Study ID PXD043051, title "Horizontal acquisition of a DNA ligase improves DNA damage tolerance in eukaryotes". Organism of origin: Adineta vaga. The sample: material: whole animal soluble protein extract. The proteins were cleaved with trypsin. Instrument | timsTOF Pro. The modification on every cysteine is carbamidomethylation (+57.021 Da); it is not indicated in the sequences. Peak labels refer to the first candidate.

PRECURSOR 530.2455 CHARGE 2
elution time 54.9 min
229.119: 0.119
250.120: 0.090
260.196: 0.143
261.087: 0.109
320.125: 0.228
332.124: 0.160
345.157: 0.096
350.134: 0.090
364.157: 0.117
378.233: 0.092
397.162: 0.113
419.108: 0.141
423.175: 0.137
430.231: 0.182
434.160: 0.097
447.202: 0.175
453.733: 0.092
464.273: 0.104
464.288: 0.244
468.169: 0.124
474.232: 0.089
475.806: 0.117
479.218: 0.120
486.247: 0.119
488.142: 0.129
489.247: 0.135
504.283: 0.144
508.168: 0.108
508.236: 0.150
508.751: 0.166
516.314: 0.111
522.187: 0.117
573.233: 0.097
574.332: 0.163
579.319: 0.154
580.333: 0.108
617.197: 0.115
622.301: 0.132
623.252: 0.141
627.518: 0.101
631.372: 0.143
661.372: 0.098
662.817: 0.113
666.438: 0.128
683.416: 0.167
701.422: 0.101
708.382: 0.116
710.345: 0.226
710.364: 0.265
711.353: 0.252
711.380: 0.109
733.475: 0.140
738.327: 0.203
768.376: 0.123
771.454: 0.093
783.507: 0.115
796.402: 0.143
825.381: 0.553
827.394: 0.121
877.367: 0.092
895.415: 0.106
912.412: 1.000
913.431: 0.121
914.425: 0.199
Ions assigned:
ion	m/z
y2	260.196
internal-DGF	320.125
b3-H2O	332.124
b3	350.134
y4	464.288
y5	579.319
y6	710.345
y7	825.381
y8	912.412
Sequence: FSDMDGFLK - confident, 99%
Chemical formula: C48H70N10O15S
Theoretical neutral mass: 1058.4743 Da
Precursor error: +2.0 ppm
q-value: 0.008
Observed mass: 1058.476 Da